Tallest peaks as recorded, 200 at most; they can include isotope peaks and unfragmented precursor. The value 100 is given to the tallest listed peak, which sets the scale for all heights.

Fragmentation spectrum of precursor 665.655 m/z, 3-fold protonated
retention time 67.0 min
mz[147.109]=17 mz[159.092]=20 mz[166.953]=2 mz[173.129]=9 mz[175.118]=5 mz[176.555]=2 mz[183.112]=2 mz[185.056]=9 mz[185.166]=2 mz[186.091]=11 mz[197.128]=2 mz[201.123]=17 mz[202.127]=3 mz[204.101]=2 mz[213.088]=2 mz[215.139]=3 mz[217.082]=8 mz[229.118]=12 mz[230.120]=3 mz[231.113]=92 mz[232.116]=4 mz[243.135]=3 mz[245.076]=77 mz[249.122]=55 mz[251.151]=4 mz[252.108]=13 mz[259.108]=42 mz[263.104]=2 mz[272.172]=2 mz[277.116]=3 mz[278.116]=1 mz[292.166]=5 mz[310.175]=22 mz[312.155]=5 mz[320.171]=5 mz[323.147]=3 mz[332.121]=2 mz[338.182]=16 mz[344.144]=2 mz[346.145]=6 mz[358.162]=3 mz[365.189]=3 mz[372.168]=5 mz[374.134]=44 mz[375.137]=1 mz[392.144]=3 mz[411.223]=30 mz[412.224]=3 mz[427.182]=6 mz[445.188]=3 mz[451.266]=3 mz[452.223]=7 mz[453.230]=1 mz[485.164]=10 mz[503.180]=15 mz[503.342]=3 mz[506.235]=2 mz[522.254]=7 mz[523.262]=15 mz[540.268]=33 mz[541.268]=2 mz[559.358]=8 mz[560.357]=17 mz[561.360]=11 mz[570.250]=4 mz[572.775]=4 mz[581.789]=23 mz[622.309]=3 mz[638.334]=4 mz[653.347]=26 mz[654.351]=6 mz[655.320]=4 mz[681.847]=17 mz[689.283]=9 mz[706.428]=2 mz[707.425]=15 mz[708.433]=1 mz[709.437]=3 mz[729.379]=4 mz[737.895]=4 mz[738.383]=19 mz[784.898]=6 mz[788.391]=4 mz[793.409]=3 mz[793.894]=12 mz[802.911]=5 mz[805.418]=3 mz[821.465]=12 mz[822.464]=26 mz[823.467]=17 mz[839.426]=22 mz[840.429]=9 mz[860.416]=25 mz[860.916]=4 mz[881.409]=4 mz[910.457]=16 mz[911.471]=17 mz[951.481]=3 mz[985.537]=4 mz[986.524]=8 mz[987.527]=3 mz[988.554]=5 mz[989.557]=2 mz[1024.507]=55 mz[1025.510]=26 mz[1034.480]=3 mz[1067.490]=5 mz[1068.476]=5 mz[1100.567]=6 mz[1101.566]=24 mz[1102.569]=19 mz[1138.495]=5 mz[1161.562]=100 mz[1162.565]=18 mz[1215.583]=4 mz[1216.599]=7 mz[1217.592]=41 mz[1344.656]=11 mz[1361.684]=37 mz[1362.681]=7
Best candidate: EFDEISLHNAWIETYK
Confidence: 99%
Close rivals: none found
PTMs: none
Elemental formula: C92H131N21O29
Theoretical neutral mass: 1993.9422 Da
Share of listed intensity explained: 58%
Backbone bonds with an ion: 12 of 15
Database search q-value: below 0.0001
Protein: Uncharacterized protein (SMACR_07760, A0A8S8ZPT6)
Species: Sordaria macrospora
Observed mass: 1993.943 Da
Order not shown by the fragments: E1-F2, S6-L7, Y15-K16
Fragment matches:
mz,ion
159.092,W immonium
173.129,internal IS-CO
183.112,internal IS-H2O
201.123,internal IS
202.127,internal IS+i
215.139,internal EI-CO
217.082,internal DE-CO
243.135,internal EI
245.076,internal DE
249.122,a(2)
251.151,internal LH
252.108,internal HN
259.108,b(2)-H2O
263.104,internal FD
277.116,b(2)
292.166,y(2)-H2O
310.175,y(2)
320.171,internal SLH-H2O
323.147,internal HNA
338.182,internal SLH
358.162,internal DEI
365.189,internal LHN
372.168,internal NAW
374.134,b(3)-H2O
375.137,b(3)-H2O+i
392.144,b(3)
411.223,y(3)
412.224,y(3)+i
445.188,internal DEIS
451.266,internal ISLH
452.223,internal SLHN
453.230,internal SLHN+i
503.180,b(4)-H2O
522.254,y(4)-H2O
540.268,y(4)
541.268,y(4)+i
570.250,b(10)-NH3^2
572.775,y(9)-NH3^2
653.347,y(5)
654.351,y(5)+i
729.379,y(12)-NH3^2
737.895,y(12)^2
793.409,y(13)-H2O^2
793.894,y(13)-NH3^2
839.426,y(6)
840.429,y(6)+i
910.457,y(7)
1024.507,y(8)
1025.510,y(8)+i
1067.490,b(9)-H2O
1161.562,y(9)
1162.565,y(9)+i
1344.656,y(11)-NH3
1361.684,y(11)
1362.681,y(11)+i

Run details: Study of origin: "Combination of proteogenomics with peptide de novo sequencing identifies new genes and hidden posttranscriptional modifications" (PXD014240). Sample species: Sordaria macrospora. Experimental condition: strain: R19027 (wild type); genotype: wild type; genome: PRJNA391581; material: mycelium; time: 7 days; medium: BMM liquid medium; method: trypsin digestion, pH 8. Protein digestion was performed with trypsin.